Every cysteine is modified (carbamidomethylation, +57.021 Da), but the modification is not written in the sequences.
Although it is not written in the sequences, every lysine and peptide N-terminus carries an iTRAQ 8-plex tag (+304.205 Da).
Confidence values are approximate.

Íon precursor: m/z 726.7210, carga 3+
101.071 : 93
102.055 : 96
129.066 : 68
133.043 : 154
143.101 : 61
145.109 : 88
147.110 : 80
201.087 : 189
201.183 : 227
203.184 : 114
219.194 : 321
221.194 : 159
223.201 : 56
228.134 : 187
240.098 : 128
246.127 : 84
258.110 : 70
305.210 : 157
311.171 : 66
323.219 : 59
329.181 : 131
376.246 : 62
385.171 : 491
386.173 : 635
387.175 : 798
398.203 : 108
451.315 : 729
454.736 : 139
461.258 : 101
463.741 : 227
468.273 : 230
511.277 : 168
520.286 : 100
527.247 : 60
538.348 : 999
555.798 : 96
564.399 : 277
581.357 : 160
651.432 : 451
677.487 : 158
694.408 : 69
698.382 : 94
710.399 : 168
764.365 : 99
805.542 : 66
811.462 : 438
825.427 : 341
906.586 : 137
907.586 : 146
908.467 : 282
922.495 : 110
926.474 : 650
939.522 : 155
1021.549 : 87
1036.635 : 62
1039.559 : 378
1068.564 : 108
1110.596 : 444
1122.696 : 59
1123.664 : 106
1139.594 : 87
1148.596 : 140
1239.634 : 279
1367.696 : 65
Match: YLEDTLAEQCLSK 99%
Modified residues: only the fixed ones
Molecular formula: C81[13C]14H156N22[15N]2O31S
Backbone bonds with an ion: 12 of 12
Species: Phaeodactylum tricornutum
Fragment matches:
ion	m/z
y2+	538.348
y1+	451.315
b5+	926.474
y3+	651.432
b7+	1110.596
y4+	811.462
b6+	1039.559
b4+	825.427
b5-H2O+	908.467
b8+	1239.634
b1+	468.273
int AE	201.087
b3+	710.399
b2+	581.357
whole tag	305.210
y5+	939.522
immonium C(cam)	133.043
int EQ-H2O	240.098
y5-NH3+	922.495
y6+	1068.564
y5-H2O++	461.258
immonium E	102.055
immonium Q	101.071
b6-H2O+	1021.549
y7+	1139.594
int EQ	258.110
b9+	1367.696

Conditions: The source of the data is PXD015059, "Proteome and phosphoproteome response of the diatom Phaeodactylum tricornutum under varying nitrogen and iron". The sample derives from Phaeodactylum tricornutum. Sample details: material: cells. Proteins were cut into peptides with trypsin. The measurements were made on LTQ Orbitrap Velos.